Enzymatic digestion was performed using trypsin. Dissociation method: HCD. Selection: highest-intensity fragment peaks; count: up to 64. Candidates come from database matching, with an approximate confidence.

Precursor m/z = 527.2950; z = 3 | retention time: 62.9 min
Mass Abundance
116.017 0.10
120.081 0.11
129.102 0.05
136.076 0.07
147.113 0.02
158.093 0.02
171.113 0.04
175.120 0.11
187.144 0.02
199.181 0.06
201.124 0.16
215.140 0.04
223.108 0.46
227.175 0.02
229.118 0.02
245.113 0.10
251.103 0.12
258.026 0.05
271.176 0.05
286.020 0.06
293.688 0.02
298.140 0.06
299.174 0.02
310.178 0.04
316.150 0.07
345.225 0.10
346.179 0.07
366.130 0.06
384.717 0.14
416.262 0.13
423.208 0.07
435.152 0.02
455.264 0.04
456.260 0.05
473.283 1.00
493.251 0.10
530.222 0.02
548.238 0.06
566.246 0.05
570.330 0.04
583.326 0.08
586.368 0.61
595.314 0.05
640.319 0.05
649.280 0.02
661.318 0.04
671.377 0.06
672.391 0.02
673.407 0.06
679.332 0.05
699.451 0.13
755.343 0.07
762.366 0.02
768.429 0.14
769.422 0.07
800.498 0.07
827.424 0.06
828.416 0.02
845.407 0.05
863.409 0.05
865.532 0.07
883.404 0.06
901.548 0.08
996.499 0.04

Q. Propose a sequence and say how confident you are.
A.
1. SYDSLLTTLIGAGIR (prob. 0.99)

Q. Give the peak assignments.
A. 175.120 -> y1 +R, 345.225 -> y3 +GI, 416.262 -> y4 +A, 473.283 -> y5 +G, 586.368 -> y6 +I, 293.688 -> y6++, 699.451 -> y7 +L, 800.498 -> y8 +T, 901.548 -> y9 +T, 251.103 -> b2 +SY, 366.130 -> b3 +D, 566.246 -> b5 +SL, 679.332 -> b6 +L, 158.093 -> y1-NH3, 271.176 -> y2-NH3, 456.260 -> y5-NH3, 435.152 -> b4-H2O, 548.238 -> b5-H2O, 661.318 -> b6-H2O, 762.366 -> b7-H2O, 863.409 -> b8-H2O, 223.108 -> a2, 171.113 -> int(IG), 187.144 -> int(LT-CO), 199.181 -> int(LL-CO), 201.124 -> int(SL), 215.140 -> int(LT), 227.175 -> int(LL), 298.140 -> int(DSL-H2O), 299.174 -> int(IGAG), 316.150 -> int(DSL), 136.076 -> Imm-Y

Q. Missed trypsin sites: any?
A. Missed cleavages: none.